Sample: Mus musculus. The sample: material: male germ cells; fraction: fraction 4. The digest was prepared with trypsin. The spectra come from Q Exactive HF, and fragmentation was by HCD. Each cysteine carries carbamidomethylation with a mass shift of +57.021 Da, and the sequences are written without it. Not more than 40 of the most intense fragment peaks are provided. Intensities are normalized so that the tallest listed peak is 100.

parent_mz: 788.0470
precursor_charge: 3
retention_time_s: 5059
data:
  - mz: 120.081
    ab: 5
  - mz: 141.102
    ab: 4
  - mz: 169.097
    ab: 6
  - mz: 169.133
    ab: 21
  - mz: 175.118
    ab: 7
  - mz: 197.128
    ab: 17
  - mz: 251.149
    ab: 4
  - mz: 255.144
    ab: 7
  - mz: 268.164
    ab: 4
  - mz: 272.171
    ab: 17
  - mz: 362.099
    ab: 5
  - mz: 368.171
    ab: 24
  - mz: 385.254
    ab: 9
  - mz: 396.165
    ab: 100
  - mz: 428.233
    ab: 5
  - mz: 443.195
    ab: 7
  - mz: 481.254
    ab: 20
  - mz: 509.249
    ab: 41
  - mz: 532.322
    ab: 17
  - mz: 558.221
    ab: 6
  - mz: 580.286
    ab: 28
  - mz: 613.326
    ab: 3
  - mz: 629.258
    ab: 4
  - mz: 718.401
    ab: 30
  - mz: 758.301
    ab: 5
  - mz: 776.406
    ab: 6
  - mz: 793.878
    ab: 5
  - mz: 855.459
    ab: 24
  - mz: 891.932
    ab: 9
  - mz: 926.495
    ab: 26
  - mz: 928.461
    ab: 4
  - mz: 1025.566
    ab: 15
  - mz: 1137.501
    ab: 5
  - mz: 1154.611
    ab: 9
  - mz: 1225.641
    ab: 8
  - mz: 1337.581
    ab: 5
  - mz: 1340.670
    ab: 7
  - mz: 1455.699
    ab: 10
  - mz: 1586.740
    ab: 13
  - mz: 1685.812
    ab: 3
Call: (pyro)-QFHLAPVMDDAEVAHWFLPR, secure, 99%
Mods: cyclisation to pyroglutamate on the N-terminus
Calculated mass: 2361.1365 Da
Source protein: Glycylpeptide N-tetradecanoyltransferase 2 (Nmt2, O70311)
Residues: 392-411
Protein's organism: Mus musculus
Stretches of unproven order: Q1-H3
Fragment annotation:
| m/z | ion |
|---|---|
| 120.081 | immonium F |
| 141.102 | int(AP-CO) |
| 169.097 | int(AP) |
| 169.133 | int(PV-CO) |
| 175.118 | y1 |
| 197.128 | int(PV) |
| 251.149 | int(HL) |
| 255.144 | y2-NH3 |
| 268.164 | int(APV) |
| 272.171 | y2 |
| 362.099 | int(MDD) |
| 368.171 | a3 |
| 385.254 | y3 |
| 396.165 | b3 |
| 428.233 | y6^2 |
| 443.195 | int(PVMD) |
| 481.254 | a4 |
| 509.249 | b4 |
| 532.322 | y4 |
| 558.221 | int(PVMDD) |
| 580.286 | b5 |
| 613.326 | y10^2 |
| 629.258 | int(PVMDDA) |
| 718.401 | y5 |
| 776.406 | b7 |
| 793.878 | y13^2 |
| 855.459 | y6 |
| 891.932 | y15^2 |
| 926.495 | y7 |
| 1025.566 | y8 |
| 1137.501 | b10 |
| 1154.611 | y9 |
| 1225.641 | y10 |
| 1337.581 | b12 |
| 1340.670 | y11 |
| 1455.699 | y12 |
| 1586.740 | y13 |
| 1685.812 | y14 |